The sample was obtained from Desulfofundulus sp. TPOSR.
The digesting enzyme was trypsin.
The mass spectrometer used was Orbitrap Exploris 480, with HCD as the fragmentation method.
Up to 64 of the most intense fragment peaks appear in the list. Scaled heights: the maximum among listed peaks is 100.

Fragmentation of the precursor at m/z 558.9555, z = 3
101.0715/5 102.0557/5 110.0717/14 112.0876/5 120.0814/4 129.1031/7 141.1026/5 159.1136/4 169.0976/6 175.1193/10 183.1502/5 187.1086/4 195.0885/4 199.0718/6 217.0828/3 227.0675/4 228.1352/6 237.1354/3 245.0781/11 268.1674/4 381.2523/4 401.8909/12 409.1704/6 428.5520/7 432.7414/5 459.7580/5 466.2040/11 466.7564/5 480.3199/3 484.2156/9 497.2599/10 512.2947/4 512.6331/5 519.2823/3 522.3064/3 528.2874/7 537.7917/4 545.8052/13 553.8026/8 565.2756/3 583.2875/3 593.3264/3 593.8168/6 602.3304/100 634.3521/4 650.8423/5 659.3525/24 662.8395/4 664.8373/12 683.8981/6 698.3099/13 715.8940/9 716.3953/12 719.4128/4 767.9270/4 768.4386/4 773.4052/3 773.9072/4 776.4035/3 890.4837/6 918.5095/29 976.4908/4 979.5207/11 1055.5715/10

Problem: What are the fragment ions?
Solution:
- 175.1193: y1 +R
- 432.7414: y7++
- 497.2599: y8++ +E
- 553.8026: y9++ +L
- 602.3304: y10++ +P
- 659.3525: y11++ +N
- 715.8940: y12++ +L
- 773.4052: y13++ +D
- 245.0781: b2 +ED
- 976.4908: y8-NH3
- 593.3264: y10-H2O++
- 593.8168: y10-NH3++
- 650.8423: y11-NH3++
- 227.0675: b2-H2O
- 102.0557: a1
- 217.0828: a2
- 228.1352: internal LN
- 112.0876: imm R-NH3
- 716.3953: y12++ M+1
- 773.9072: y13++ M+1

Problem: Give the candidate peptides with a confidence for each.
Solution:
- EDLNPLEEAVAYRR: near certain, 99%

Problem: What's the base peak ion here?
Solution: The ion y10++ accounts for m/z 602.3304: the last 10 residues (PLEEAVAYRR), charge 2+.